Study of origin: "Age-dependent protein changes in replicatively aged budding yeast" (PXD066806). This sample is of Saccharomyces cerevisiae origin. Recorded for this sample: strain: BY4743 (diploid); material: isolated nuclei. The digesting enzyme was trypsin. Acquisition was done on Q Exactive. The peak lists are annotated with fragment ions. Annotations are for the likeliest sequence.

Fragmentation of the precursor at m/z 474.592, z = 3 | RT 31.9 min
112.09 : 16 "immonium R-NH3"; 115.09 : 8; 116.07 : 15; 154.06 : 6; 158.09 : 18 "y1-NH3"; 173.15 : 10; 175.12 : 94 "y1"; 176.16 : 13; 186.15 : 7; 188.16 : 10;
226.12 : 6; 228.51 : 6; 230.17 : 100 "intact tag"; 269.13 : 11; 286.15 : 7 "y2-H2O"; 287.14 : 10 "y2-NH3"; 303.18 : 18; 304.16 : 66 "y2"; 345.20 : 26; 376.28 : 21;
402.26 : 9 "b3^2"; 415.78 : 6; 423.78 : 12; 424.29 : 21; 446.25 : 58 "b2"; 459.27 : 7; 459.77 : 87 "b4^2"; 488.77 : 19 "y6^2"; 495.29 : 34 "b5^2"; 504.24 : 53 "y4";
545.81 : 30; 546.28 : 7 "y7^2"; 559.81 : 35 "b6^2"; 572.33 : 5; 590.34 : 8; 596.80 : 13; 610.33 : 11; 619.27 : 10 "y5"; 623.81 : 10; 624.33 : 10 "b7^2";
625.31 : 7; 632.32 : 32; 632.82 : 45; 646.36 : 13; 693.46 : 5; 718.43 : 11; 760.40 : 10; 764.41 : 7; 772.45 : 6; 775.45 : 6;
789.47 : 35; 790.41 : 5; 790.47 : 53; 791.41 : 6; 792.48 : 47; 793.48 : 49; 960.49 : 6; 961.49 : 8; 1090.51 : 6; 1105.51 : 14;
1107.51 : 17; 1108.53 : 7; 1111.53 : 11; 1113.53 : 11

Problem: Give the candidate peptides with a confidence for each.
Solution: (tmt)-TDK(tmt)DAEER [0.99]

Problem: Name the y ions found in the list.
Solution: y1, y2, y4, y5, y6 and y7.

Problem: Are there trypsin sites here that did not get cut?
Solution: After K3; 1 in total.